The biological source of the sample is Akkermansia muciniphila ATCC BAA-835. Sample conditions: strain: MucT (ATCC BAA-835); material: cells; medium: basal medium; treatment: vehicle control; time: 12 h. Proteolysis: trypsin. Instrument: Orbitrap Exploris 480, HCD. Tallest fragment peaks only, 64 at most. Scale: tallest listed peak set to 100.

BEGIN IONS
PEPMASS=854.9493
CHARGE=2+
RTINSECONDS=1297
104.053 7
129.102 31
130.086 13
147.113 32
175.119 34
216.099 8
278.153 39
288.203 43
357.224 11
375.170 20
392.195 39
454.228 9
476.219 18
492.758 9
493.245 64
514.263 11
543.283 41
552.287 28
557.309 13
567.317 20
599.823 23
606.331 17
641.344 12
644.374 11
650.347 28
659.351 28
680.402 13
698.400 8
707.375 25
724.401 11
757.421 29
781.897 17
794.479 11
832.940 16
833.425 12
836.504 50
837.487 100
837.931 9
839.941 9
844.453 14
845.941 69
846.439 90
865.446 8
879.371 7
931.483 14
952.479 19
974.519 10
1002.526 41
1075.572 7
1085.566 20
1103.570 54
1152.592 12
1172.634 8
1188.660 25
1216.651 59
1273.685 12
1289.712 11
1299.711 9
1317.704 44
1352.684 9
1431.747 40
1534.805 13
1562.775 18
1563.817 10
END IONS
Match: SLRAETVSSATLTNMK, 99%
Mods: none
Theoretical neutral mass: 1707.8825 Da
Precursor mass error: +0.9 ppm
Intensity explained: 71%
Backbone bonds with an ion: 11 of 15
From protein: TonB-dependent receptor (Amuc_0336, B2UMW9)
Residues: 61-76
Precursor neutral mass: 1707.884 Da
Order taken from the database: S1-R3, A4-E5, T6-V7
Fragment matches: 104.053 -> immonium M, 129.102 -> y1-H2O, 130.086 -> y1-NH3, 147.113 -> y1, 216.099 -> int TN, 278.153 -> y2, 357.224 -> b3, 375.170 -> y3-NH3, 392.195 -> y3, 476.219 -> y4-NH3, 492.758 -> b10-H2O²⁺, 493.245 -> y4, 543.283 -> b11-H2O²⁺, 552.287 -> b11²⁺, 557.309 -> b5, 599.823 -> b12-H2O²⁺, 606.331 -> y5, 650.347 -> b13-H2O²⁺, 659.351 -> b13²⁺, 707.375 -> y6, 757.421 -> b7, 781.897 -> b15²⁺, 844.453 -> b8, 845.941 -> p-H2O²⁺, 846.439 -> p-NH3²⁺, 865.446 -> y8, 931.483 -> b9, 952.479 -> y9, 1002.526 -> b10, 1075.572 -> a11, 1085.566 -> b11-H2O, 1103.570 -> b11, 1152.592 -> y11, 1188.660 -> a12, 1216.651 -> b12, 1289.712 -> a13, 1317.704 -> b13, 1352.684 -> y13, 1431.747 -> b14, 1562.775 -> b15